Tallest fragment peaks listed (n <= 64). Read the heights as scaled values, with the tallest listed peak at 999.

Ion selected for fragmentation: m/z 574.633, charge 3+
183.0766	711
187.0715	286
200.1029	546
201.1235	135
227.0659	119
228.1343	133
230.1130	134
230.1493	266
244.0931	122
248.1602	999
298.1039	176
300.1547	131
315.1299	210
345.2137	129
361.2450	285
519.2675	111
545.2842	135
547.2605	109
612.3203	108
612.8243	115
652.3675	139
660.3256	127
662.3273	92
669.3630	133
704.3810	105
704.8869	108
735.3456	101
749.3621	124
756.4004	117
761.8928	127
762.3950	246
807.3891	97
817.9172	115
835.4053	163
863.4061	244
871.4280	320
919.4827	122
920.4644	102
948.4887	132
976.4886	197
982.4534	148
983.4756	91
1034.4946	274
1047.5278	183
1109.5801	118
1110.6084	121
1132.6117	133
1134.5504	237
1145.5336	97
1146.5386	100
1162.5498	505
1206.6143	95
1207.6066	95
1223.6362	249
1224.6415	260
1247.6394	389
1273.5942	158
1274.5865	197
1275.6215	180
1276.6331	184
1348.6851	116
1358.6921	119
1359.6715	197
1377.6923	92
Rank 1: AQDALNSVRDYQLTK (almost certain, 99%)
Calculated mass: 1720.8744 Da; Bond coverage: 7 of 14; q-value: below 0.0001; Protein match: GTP-binding protein (LMXM_08_29_2200, E9ALK3); Residues: 667-681; Species: Leishmania mexicana; Stretches of unproven order: A1-Q2, A4-L5, S7-D10, Y11-Q12, T14-K15
Fragment matches: 183.0766 (b2-NH3), 200.1029 (b2), 230.1493 (y2-H2O), 248.1602 (y2), 298.1039 (b3-NH3), 300.1547 (DAL internal), 315.1299 (b3), 361.2450 (y3), 612.3203 (y10^2+), 612.8243 (y10^2+ isotope), 652.3675 (y5), 704.3810 (y12^2+), 704.8869 (y12^2+ isotope), 761.8928 (y13^2+), 1109.5801 (y9), 1206.6143 (y10-NH3), 1223.6362 (y10), 1224.6415 (y10 isotope)

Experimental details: Species: Leishmania mexicana MHOM/GT/2001/U1103. Sample conditions: strain: MHOM/GT/2001/U1103 Cas9 T7; material: flagellar skeletons (axonemes) of promastigotes; genotype: parental (Cas9 T7); extract: detergent- and salt-insoluble flagellar skeleton fraction. The digestion used trypsin. The peptide ions were fragmented by HCD; the mass spectrometer was Q Exactive.